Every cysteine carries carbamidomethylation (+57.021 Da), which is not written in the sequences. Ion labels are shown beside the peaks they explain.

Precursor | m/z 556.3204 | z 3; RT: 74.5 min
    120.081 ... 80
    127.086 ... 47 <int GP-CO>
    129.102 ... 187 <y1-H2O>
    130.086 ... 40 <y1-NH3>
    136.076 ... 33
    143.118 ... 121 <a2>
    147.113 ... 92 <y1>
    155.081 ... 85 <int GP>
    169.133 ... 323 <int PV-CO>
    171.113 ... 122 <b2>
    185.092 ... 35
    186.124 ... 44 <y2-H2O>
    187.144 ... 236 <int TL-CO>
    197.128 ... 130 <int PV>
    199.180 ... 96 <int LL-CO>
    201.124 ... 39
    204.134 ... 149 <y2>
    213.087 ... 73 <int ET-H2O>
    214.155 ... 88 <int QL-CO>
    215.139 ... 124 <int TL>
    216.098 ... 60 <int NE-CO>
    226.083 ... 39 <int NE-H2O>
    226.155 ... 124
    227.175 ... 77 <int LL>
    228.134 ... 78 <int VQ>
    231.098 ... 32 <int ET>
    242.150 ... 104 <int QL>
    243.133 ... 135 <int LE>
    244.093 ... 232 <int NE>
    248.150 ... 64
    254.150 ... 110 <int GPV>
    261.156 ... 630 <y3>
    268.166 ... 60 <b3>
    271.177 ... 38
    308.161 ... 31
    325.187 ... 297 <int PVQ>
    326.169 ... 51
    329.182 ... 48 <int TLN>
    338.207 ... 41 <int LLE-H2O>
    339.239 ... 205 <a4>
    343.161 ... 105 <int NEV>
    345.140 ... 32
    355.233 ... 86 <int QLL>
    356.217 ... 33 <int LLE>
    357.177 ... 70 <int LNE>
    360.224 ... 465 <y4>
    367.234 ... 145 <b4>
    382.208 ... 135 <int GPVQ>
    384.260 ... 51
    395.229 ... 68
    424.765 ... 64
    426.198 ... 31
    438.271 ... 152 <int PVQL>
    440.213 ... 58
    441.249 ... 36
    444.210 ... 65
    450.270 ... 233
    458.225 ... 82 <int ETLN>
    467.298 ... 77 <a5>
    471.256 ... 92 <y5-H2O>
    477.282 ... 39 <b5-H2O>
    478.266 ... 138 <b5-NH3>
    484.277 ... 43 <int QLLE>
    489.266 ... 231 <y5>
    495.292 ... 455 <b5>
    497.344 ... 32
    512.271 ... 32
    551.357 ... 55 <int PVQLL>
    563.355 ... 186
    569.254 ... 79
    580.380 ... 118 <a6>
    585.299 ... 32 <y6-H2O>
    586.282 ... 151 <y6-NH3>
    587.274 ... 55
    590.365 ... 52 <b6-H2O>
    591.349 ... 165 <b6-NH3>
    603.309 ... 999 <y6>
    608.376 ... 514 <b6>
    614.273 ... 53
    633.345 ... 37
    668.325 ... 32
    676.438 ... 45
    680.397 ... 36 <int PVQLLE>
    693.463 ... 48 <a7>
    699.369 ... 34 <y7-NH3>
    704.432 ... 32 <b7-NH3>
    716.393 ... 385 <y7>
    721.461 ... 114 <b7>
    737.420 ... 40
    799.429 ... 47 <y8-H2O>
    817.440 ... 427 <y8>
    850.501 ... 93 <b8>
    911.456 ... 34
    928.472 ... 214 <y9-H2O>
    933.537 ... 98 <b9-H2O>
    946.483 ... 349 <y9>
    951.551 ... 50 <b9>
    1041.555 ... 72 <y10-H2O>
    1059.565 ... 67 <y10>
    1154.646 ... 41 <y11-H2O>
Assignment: LGPVQLLETLNEVGGK
Confidence in the match: 99%
Theoretical neutral mass: 1665.9301 Da | Backbone bonds with an ion: 14 of 15 | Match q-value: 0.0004 | Measured neutral mass: 1665.939 Da | Stretches of unproven order: L1-G2

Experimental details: Proteolysis: trypsin. Instrument: Orbitrap Exploris 480, HCD.